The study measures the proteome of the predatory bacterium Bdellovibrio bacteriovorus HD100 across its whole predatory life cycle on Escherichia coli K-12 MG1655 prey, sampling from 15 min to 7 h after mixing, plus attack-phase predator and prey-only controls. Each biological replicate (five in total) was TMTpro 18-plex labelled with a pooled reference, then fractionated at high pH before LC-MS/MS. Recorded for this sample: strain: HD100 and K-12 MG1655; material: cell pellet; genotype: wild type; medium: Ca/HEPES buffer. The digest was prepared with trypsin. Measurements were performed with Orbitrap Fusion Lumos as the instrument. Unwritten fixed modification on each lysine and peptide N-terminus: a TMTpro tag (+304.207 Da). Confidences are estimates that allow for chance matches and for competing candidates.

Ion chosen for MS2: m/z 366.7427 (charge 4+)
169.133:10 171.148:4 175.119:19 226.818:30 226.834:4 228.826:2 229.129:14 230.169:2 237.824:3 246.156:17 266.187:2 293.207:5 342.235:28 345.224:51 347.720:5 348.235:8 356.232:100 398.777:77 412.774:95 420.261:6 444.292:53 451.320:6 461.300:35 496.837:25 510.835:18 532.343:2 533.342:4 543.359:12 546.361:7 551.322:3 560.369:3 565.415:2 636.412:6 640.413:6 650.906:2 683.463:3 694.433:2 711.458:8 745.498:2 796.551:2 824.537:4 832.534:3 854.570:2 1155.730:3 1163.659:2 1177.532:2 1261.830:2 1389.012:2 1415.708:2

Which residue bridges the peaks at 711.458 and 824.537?
With a residue mass of 113.084, leucine or isoleucine (L/I) matches the gap of 113.079.

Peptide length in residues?
It has 10 residues.

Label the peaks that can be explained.
y1 +R	175.119
y2 +A	246.156
y3 +V	345.224
y4 +V	444.292
y5 +V	543.359
y6 +P	640.413
b3 +RLH	711.458
b3²⁺	356.232
b3³⁺	237.824
b4 +I	824.537
b4²⁺	412.774
b5²⁺ +P	461.300
b6²⁺ +V	510.835
b7²⁺ +V	560.369
y2-NH3	229.129
b3-NH3	694.433
b3-NH3²⁺	347.720
b9-H2O²⁺	636.412
a3	683.463
a4	796.551

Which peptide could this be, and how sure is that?
* RLHIPVVVAR (very strong, 99%)

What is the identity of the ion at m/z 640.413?
That's y6 at m/z 640.413, in other words the last 6 residues (PVVVAR), charge 1+.

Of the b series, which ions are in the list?
b3, b4, b5, b6 and b7.

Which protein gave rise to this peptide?
Imidazole glycerol phosphate synthase subunit HisH (hisH, P60597), residues 21 to 30.